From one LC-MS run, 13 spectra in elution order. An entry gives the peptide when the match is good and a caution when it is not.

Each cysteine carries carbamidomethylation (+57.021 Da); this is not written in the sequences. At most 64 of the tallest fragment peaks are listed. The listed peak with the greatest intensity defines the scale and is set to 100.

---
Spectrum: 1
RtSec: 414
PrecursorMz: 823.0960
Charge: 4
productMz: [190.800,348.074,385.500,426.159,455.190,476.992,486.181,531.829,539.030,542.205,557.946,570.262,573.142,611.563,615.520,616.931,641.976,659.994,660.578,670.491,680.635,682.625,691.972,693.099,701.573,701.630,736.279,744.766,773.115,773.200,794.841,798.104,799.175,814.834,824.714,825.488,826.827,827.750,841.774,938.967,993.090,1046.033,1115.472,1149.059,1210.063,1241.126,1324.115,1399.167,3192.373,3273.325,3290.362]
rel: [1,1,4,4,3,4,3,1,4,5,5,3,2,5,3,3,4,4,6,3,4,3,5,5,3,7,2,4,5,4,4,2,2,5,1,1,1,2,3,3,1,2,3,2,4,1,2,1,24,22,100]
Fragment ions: none
Call: unidentified
Observed mass: 3288.355 Da

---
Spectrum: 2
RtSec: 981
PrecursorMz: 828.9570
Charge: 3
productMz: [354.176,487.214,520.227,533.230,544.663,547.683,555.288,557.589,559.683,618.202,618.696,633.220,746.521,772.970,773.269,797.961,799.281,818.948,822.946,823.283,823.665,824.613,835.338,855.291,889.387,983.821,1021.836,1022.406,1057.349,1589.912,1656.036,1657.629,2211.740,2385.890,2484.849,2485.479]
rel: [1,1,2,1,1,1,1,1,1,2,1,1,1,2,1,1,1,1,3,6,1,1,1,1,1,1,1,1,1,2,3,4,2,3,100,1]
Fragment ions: none
Call: not identified
Observed mass: 2483.849 Da

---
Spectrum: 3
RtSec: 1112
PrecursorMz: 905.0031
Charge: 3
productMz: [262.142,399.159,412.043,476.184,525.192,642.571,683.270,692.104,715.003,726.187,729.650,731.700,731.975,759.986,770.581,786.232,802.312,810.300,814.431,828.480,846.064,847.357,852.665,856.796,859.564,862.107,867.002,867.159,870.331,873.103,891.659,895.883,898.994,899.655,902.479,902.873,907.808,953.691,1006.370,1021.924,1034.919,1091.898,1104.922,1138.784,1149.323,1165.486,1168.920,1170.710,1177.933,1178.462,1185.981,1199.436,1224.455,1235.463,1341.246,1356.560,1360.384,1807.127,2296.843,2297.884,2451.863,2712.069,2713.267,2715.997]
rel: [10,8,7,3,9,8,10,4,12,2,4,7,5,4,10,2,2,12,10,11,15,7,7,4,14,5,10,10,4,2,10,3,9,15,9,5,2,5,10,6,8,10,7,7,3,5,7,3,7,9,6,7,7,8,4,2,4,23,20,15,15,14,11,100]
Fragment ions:
- y2 +DK, 262.14
- y6, 870.33
- y20, 2296.84
- y21^2 +T, 1199.44
- b21^2, 1168.92
- b22 +D, 2451.86
- y22-H3PO4^2, 1185.98
- b4-H2O, 399.16
- precursor-H2O^3, 898.99
Call: DEATDGGGDNKEGEDS[+79.9663]SVIHY[+79.9663]DDK - 0.40 / DEATDGGGDNKEGEDSS[+79.9663]VIHY[+79.9663]DDK - 0.35 / DEAT[+79.9663]DGGGDNKEGEDSSVIHY[+79.9663]DDK - 0.15
Protein: Chromodomain-helicase-DNA-binding protein 4 (CHD4, Q14839); Protein's organism: Homo sapiens; Observed mass: 2711.987 Da

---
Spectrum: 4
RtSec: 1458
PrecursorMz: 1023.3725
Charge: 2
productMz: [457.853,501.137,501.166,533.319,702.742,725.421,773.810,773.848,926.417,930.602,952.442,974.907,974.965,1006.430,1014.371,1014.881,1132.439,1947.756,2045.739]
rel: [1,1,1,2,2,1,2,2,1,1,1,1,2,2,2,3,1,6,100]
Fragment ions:
- y9, 1132.44
- b4, 501.14
- precursor-H2O^2, 1014.37
- precursor, 2045.74
- precursor-H2O^2 13C, 1014.88
Call: AY[+79.9663]ADSYYY[+79.9663]EDGGMKPR - 0.45
Observed mass: 2044.730 Da

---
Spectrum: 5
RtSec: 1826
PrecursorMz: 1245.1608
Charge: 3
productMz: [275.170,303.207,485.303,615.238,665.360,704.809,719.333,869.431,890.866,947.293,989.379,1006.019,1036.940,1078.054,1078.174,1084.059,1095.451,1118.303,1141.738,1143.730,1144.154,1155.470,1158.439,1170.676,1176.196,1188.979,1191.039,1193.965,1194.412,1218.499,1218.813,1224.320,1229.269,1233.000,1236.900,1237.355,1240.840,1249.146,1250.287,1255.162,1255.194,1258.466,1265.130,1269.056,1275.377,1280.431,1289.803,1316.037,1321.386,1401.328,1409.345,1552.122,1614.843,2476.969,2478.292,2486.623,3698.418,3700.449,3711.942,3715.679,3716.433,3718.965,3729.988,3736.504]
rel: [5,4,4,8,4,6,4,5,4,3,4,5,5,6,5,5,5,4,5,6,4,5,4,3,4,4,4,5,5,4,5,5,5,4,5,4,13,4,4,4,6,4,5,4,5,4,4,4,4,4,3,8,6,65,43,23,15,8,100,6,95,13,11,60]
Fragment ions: none
Call: no confident match
Observed mass: 3732.461 Da

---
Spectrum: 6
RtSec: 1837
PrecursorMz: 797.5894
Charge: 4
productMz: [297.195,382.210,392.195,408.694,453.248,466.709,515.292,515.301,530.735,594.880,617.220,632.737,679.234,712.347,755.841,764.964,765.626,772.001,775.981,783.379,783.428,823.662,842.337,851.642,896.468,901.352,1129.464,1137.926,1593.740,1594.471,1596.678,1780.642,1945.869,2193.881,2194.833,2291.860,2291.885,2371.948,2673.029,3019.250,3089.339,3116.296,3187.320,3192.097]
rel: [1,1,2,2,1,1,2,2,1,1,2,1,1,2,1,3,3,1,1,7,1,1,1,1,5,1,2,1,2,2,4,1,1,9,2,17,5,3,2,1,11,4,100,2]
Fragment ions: none
Call: no reliable match
Observed mass: 3186.328 Da

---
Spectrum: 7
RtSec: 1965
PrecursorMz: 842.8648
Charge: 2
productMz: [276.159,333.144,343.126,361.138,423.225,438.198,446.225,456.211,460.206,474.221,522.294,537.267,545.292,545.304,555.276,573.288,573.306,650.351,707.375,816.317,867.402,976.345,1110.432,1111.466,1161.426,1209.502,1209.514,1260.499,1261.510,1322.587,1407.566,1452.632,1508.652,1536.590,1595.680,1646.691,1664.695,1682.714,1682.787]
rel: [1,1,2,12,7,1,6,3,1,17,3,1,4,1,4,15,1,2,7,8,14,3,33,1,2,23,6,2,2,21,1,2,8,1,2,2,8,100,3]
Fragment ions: none
Call: no confident match
Observed mass: 1683.715 Da

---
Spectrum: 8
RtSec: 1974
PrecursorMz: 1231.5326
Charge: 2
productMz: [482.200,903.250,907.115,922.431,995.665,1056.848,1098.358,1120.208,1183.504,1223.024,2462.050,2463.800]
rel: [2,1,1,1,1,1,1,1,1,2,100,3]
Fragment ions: none
Call: unidentified
Observed mass: 2461.051 Da

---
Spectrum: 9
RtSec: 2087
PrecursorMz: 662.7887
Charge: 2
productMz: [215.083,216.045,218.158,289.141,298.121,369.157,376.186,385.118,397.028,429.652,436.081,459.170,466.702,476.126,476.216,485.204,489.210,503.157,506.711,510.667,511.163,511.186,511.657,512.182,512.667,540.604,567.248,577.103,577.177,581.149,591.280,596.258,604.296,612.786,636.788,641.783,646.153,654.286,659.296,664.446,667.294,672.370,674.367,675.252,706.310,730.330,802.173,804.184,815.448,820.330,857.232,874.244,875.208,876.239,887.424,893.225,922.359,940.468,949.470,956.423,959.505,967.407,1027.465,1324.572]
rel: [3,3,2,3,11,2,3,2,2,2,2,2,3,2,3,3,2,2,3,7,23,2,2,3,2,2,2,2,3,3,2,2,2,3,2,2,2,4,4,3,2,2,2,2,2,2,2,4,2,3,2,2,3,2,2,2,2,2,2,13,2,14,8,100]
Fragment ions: none
Call: unidentified
Observed mass: 1323.563 Da

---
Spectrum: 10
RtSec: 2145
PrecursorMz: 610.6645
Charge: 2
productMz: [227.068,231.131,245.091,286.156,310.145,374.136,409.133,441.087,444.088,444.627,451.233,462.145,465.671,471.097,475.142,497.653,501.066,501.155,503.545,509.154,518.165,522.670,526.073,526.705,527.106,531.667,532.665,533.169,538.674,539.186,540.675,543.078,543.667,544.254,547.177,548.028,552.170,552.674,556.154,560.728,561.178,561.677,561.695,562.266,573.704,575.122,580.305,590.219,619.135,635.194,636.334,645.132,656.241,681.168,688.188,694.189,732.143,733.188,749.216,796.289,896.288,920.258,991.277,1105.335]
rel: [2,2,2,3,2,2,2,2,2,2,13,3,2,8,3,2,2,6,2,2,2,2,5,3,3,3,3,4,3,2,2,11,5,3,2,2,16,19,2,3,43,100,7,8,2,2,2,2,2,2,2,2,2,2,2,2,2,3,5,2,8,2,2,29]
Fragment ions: none
Call: no reliable match
Observed mass: 1219.314 Da

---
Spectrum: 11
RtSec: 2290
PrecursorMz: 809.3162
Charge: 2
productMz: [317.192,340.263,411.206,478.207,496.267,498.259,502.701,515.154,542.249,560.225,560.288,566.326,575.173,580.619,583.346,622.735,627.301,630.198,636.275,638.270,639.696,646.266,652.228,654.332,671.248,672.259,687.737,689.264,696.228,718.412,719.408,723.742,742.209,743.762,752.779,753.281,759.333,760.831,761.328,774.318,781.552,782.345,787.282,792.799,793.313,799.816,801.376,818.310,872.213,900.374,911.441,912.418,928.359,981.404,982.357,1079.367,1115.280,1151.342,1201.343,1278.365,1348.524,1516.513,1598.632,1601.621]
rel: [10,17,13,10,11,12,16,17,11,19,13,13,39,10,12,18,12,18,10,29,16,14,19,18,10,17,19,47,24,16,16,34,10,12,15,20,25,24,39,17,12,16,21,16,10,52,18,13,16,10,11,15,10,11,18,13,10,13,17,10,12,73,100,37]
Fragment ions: none
Call: none found
Observed mass: 1616.618 Da

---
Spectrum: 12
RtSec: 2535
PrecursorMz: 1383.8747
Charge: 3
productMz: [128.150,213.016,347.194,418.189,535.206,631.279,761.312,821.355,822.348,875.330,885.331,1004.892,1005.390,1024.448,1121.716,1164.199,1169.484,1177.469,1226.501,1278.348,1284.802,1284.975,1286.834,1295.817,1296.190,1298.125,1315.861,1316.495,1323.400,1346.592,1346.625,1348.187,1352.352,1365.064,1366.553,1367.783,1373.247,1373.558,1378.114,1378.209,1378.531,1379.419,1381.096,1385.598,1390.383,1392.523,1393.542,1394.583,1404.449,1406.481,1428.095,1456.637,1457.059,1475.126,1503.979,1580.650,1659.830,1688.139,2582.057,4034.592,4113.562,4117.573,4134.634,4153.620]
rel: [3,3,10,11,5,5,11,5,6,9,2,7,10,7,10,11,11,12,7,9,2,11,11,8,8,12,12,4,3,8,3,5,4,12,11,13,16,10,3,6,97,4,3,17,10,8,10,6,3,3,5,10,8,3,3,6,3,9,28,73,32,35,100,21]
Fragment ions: none
Call: unidentified
Observed mass: 4148.602 Da

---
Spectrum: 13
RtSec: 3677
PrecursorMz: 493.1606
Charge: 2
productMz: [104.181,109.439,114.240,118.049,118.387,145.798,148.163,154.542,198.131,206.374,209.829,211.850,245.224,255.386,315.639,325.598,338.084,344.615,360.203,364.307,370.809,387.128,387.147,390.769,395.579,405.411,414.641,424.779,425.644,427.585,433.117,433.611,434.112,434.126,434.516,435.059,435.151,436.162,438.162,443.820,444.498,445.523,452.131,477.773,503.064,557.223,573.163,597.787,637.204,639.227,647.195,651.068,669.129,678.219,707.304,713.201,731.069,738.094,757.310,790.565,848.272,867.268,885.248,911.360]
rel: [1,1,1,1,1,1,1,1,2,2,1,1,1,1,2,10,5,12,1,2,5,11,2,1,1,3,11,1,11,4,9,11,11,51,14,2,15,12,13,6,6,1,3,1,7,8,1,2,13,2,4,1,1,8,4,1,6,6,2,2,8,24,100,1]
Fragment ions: none
Call: unidentified
Observed mass: 984.307 Da

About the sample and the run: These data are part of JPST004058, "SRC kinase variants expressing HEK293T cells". Material from Homo sapiens was analysed. Experimental condition: strain: HEK293T; material: cell lysate; extract: TiO2 phosphopeptide enrichment. Protease used: trypsin.